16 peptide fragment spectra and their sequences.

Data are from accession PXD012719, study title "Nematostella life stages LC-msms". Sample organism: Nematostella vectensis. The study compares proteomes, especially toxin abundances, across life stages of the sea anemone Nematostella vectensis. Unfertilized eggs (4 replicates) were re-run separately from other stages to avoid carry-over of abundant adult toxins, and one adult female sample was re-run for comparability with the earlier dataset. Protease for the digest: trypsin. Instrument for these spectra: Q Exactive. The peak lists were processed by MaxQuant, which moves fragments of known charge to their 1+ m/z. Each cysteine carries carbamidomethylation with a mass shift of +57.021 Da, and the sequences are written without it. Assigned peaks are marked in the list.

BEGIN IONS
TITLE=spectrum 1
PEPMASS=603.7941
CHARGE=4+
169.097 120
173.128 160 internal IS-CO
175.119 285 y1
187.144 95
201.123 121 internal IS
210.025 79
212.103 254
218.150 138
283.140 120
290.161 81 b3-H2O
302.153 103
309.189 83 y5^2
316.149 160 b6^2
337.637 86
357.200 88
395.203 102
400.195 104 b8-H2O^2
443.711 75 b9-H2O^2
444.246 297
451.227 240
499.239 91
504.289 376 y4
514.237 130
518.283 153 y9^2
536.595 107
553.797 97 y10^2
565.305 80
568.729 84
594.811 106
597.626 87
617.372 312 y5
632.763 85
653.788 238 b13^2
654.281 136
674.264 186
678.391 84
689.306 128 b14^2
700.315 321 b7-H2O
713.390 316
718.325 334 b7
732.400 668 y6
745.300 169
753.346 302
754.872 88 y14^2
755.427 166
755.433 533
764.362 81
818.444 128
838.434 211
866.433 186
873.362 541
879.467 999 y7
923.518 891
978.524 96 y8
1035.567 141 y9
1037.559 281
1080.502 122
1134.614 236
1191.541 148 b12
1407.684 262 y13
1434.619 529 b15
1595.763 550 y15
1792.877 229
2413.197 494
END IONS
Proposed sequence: GIHGEHSVSTGEDAGVFDISNKR 99%
Calculated monoisotopic mass: 2411.1466 Da | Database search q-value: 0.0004 | Stretches of unproven order: G1-H6, G11-E12, S20-K22

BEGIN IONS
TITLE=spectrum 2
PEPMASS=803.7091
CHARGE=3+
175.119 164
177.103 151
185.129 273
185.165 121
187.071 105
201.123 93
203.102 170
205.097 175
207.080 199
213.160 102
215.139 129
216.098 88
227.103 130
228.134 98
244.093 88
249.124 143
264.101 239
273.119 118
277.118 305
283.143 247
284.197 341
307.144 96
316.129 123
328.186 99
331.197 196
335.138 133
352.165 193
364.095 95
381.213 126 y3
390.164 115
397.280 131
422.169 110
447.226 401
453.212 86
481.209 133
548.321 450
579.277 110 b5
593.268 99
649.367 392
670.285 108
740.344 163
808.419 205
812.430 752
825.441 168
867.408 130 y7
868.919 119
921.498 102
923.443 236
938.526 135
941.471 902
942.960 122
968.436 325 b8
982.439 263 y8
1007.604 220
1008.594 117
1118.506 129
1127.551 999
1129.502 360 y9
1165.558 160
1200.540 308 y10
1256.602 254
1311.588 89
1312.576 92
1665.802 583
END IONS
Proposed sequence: AKSEYPEYIQAFDDELESFK 90%
Calculated monoisotopic mass: 2408.1060 Da | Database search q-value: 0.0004 | Protein match: Hsp90 chaperone protein kinase-targeting subunit (NEMVEDRAFT_v1g208718, A7S970) | Stretches of unproven order: A1-Y5, P6-Y8, I9-Q10, D14-E17, S18-K20

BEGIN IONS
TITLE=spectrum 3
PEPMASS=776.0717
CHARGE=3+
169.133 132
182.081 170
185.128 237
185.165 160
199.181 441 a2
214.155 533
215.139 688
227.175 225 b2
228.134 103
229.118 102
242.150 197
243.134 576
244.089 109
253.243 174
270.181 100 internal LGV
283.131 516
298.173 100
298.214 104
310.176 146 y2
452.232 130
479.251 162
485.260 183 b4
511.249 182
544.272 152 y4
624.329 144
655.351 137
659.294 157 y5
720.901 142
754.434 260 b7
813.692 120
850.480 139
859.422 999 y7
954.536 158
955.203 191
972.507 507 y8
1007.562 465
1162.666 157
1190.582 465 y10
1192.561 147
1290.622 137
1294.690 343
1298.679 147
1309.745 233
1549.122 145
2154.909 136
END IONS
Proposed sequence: IIEELGVPWVSMLSLDSFYK 90%
Calculated monoisotopic mass: 2325.1967 Da | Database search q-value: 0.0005 | Protein match: uridine/cytidine kinase (NEMVEDRAFT_v1g206949, A7S545) | Stretches of unproven order: L5-V7, P8-V10, S11-M12, S14-L15, S17-F18, Y19-K20

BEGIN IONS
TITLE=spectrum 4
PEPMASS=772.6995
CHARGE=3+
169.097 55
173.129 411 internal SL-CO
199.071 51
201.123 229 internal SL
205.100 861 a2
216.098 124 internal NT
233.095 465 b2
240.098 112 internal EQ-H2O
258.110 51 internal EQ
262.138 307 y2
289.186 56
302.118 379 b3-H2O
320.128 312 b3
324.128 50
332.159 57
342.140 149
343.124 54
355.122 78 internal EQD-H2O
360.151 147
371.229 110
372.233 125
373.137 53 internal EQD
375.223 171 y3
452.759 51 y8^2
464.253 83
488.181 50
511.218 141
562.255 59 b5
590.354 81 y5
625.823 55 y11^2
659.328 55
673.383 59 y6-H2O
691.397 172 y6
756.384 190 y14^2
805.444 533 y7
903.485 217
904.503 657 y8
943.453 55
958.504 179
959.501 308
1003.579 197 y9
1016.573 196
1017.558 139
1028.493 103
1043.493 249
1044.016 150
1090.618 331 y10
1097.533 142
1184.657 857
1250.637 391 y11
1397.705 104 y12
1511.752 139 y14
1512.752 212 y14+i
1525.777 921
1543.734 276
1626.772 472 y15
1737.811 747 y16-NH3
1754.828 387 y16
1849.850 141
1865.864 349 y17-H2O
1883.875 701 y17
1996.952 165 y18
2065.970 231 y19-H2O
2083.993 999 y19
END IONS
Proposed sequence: TMSLEQDGGFCSVVNTSKLDK 99%
Calculated monoisotopic mass: 2315.0773 Da | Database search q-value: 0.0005 | Protein match: Uncharacterized protein (NEMVEDRAFT_v1g205348, A7S1H5) | Stretches of unproven order: T1-M2, S17-K18, D20-K21

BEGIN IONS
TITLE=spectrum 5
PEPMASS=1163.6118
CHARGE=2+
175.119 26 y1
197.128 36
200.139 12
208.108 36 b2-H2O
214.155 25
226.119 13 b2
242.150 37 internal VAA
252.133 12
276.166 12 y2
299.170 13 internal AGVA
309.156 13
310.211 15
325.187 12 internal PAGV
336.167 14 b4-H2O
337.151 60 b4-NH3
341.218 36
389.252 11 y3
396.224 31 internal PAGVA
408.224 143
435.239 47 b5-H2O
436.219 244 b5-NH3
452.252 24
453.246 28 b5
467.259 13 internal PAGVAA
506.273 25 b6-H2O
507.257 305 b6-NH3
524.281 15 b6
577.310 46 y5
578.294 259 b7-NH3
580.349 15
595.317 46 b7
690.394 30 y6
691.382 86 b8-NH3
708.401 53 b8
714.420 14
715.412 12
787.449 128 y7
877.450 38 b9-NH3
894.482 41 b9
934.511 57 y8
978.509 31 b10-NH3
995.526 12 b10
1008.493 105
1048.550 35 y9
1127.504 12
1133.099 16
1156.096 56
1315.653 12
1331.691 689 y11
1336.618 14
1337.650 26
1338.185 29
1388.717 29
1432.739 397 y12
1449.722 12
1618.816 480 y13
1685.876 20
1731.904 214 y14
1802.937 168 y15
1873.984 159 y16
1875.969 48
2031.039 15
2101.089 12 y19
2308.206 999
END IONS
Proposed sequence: QPAGVAALWTPWNFPLGMITR 99%
Calculated monoisotopic mass: 2325.2092 Da | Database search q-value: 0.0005 | Protein match: Succinate-semialdehyde dehydrogenase (NEMVEDRAFT_v1g162370, A7RT61) | Stretches of unproven order: Q1-P2, A3-V5, P11-W12, G17-M18

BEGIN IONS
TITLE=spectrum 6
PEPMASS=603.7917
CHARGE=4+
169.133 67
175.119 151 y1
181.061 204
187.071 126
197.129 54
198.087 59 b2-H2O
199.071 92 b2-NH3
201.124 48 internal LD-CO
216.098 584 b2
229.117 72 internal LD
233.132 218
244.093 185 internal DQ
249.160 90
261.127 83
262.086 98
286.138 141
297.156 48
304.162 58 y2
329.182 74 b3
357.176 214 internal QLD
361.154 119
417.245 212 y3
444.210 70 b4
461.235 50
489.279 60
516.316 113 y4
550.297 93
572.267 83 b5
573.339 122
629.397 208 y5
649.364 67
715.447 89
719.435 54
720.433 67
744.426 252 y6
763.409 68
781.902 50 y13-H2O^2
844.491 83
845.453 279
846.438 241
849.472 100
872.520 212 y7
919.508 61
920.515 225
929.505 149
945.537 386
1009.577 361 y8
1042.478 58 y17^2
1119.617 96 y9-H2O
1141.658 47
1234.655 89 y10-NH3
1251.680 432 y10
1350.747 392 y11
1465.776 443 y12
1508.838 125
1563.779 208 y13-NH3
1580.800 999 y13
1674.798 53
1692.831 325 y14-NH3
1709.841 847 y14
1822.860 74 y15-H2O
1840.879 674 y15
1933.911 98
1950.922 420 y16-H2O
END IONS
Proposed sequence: SQLDQMEDDVNQHKDLVIER 99%
Calculated monoisotopic mass: 2411.1387 Da | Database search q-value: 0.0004 | Protein match: V-type proton ATPase subunit G (NEMVEDRAFT_v1g191954, A7SP62) | Stretches of unproven order: S1-Q2, N11-Q12

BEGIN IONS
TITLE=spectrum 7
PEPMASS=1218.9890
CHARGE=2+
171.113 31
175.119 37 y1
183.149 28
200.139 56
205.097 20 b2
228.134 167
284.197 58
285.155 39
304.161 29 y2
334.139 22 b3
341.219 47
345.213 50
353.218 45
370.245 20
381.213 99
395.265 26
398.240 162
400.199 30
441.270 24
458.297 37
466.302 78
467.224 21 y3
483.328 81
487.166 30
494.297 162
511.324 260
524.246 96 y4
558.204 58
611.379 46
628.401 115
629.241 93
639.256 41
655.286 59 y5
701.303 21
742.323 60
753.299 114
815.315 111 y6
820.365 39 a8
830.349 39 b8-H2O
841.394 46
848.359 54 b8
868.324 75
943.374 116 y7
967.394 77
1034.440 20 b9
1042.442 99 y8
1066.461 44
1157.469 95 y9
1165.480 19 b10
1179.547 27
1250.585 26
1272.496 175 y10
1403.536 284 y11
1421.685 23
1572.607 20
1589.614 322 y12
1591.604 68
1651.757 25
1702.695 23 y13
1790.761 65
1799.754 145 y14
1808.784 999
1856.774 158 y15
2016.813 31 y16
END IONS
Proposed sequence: FGESCGPIWMDDVQCMGYER 99%
Calculated monoisotopic mass: 2435.9643 Da | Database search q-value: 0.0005 | Protein match: SRCR domain-containing protein (NEMVEDRAFT_v1g152446, A7TAJ1) | Stretches of unproven order: F1-G2

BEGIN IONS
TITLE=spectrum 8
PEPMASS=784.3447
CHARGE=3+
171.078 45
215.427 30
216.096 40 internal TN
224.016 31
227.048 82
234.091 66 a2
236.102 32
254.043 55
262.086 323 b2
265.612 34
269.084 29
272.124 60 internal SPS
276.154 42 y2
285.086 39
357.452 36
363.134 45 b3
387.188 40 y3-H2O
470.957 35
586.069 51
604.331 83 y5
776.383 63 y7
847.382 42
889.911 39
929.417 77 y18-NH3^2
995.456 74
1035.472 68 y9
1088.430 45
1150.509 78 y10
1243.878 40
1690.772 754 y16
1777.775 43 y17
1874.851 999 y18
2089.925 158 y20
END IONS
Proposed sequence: TCTNPSPSNGGKDCVGDAKEEK 90%
Calculated monoisotopic mass: 2350.0165 Da | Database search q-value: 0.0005 | Protein match: Uncharacterized protein (NEMVEDRAFT_v1g112221, A7SBG9) | Stretches of unproven order: T1-C2, P7-K12, C14-V15, G16-D17, A18-E20, E21-K22

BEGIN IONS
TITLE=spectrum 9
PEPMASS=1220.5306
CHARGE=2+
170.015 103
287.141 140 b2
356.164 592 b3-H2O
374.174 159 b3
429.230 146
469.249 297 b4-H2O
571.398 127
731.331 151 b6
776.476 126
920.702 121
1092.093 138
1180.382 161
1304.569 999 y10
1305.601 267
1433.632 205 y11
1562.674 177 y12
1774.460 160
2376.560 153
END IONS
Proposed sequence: [Acetyl]-MLSLDEFEEPFDSYEYVER 90%
Calculated monoisotopic mass: 2439.0464 Da | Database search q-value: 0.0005 | Protein match: Exocyst complex component 5 (NEMVEDRAFT_v1g246570, A7SPG2) | Stretches of unproven order: M1-L2, L4-E6, P10-R19

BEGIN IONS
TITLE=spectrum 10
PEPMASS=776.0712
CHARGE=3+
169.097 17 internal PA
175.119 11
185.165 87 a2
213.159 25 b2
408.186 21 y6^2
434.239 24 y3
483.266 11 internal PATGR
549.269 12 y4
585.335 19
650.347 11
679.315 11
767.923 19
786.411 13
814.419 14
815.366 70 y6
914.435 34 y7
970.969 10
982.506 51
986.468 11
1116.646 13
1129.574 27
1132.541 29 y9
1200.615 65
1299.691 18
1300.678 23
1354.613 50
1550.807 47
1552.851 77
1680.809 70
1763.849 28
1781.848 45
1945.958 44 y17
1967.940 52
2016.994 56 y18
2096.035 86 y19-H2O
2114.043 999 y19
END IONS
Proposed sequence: LVPATGRPFSPAFAVHEDTWK 90%
Calculated monoisotopic mass: 2325.1906 Da | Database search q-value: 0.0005 | Protein match: Hcy-binding domain-containing protein (NEMVEDRAFT_v1g178461, A7RIN5) | Stretches of unproven order: L1-V2, T5-A12, F13-A14, H16-E17, T19-K21

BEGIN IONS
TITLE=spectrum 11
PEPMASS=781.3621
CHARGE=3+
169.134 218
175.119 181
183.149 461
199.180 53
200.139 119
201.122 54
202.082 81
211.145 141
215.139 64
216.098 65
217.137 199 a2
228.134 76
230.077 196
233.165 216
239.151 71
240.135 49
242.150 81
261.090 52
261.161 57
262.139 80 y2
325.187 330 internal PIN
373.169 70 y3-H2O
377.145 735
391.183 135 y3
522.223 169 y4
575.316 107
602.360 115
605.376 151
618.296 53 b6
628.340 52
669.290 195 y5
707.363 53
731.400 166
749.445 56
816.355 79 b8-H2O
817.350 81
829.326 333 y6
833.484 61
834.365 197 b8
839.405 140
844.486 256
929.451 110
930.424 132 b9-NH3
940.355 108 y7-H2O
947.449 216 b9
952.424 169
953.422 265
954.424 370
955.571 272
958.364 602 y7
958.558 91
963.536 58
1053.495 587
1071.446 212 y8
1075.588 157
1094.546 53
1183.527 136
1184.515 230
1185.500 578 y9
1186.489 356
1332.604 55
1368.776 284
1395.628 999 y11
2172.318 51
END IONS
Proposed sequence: LMSANTSEIPINIECFMEDK 99%
Calculated monoisotopic mass: 2341.0640 Da | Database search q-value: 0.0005 | Protein match: Uncharacterized protein (NEMVEDRAFT_v1g233881, A7RFJ9) | Stretches of unproven order: L1-T6, S7-E8, P10-I11, D19-K20

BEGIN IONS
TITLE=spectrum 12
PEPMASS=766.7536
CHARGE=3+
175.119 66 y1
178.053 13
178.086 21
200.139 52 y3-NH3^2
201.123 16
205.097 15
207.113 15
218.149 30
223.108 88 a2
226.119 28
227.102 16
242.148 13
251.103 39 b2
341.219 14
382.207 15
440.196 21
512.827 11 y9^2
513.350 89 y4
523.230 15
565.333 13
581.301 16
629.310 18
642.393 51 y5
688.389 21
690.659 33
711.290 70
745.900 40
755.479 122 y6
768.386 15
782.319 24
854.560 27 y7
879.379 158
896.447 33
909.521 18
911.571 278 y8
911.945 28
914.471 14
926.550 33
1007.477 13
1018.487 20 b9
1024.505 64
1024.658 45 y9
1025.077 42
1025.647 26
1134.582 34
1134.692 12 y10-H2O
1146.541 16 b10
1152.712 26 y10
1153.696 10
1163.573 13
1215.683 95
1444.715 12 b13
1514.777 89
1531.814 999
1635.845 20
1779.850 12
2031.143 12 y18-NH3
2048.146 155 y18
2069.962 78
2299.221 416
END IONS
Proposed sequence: YSPENKDALQQLGVIEPIKR 99%
Calculated monoisotopic mass: 2297.2379 Da | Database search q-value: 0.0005 | Protein match: J domain-containing protein (NEMVEDRAFT_v1g174406, A7SUB0) | Stretches of unproven order: Y1-S2, P3-L9, P17-K19

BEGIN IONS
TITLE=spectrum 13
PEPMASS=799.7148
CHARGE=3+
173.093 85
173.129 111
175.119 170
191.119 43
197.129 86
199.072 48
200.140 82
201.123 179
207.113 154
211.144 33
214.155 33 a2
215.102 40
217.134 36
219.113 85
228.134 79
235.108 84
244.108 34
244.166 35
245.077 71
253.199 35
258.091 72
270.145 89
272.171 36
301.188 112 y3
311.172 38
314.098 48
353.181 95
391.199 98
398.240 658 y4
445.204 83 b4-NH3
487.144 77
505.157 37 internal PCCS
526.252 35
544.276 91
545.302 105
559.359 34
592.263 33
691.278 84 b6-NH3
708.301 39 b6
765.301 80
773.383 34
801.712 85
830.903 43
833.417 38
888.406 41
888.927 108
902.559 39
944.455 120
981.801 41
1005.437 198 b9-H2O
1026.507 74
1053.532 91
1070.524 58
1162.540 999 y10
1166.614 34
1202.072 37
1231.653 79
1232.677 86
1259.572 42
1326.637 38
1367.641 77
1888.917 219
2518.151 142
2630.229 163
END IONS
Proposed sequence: QLGYMDVESLVPCCSIFPPGK 90%
Calculated monoisotopic mass: 2396.1215 Da | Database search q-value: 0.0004 | Protein match: SRCR domain-containing protein (NEMVEDRAFT_v1g114476, A7SDU8) | Stretches of unproven order: Q1-D6, V7-V11, P12-F17, P19-K21

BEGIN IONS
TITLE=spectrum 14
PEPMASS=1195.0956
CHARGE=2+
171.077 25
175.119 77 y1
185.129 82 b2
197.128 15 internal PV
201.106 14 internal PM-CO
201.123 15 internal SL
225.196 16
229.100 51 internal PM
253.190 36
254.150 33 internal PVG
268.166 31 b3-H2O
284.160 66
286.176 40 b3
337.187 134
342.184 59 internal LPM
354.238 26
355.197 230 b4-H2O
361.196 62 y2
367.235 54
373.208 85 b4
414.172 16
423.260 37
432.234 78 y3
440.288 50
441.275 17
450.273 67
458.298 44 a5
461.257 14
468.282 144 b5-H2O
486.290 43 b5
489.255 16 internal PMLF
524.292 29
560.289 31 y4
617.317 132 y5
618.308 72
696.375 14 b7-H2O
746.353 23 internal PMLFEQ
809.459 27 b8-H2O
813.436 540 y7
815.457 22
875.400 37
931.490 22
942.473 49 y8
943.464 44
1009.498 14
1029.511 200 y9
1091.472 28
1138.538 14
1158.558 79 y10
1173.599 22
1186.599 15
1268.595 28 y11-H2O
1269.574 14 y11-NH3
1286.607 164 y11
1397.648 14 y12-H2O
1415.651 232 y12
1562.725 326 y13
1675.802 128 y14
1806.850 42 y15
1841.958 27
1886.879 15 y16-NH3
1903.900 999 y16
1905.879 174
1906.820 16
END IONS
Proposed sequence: ALTSLPMLFEQESEPVGQAWR 99%
Calculated monoisotopic mass: 2388.1784 Da | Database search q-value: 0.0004 | Protein match: RRM domain-containing protein (NEMVEDRAFT_v1g210983, A7SEF0) | Stretches of unproven order: A1-L2, P15-V16

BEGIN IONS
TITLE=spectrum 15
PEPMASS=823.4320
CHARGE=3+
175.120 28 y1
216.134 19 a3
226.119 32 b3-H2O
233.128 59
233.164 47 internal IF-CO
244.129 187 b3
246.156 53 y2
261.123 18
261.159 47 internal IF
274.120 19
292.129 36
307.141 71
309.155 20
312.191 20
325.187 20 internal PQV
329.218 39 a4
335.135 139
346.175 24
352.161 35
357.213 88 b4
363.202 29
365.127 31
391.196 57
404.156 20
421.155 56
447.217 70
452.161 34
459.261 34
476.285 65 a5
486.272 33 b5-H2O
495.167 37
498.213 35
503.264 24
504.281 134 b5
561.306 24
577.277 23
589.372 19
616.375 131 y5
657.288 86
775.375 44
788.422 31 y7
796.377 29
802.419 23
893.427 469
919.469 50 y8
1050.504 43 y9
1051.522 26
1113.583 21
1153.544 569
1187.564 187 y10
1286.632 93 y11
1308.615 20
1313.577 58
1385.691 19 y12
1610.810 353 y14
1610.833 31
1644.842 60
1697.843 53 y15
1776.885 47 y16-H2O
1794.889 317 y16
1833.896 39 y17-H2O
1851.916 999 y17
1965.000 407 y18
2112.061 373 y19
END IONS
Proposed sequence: SGVIFIGPSPQVVHMMGDKLEAR 99%
Calculated monoisotopic mass: 2467.2716 Da | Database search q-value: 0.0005 | Stretches of unproven order: S1-V3, P10-Q11, G17-D18, K19-E21

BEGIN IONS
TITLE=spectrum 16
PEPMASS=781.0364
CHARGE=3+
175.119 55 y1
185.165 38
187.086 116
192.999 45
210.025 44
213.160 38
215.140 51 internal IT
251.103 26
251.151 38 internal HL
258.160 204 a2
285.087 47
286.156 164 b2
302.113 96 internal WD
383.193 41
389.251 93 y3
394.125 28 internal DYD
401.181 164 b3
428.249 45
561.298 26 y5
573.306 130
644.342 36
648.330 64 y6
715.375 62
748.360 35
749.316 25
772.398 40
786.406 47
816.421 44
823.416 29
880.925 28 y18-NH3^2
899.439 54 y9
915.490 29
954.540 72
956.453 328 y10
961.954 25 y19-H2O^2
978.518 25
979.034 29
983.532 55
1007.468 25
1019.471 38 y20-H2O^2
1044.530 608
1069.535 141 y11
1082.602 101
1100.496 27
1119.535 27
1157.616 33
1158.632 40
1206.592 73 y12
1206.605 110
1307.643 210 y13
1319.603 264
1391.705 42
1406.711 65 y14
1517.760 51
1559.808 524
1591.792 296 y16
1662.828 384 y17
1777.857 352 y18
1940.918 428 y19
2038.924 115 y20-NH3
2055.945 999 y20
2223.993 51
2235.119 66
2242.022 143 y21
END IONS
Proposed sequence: VWDYDAGQVTHLGGGHSGDITR 99%
Calculated monoisotopic mass: 2340.0883 Da | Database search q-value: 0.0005 | Protein match: Cilia- and flagella-associated protein 52 (NEMVEDRAFT_v1g84810, A7RKM0) | Stretches of unproven order: G7-Q8, G14-H16, G18-D19, I20-T21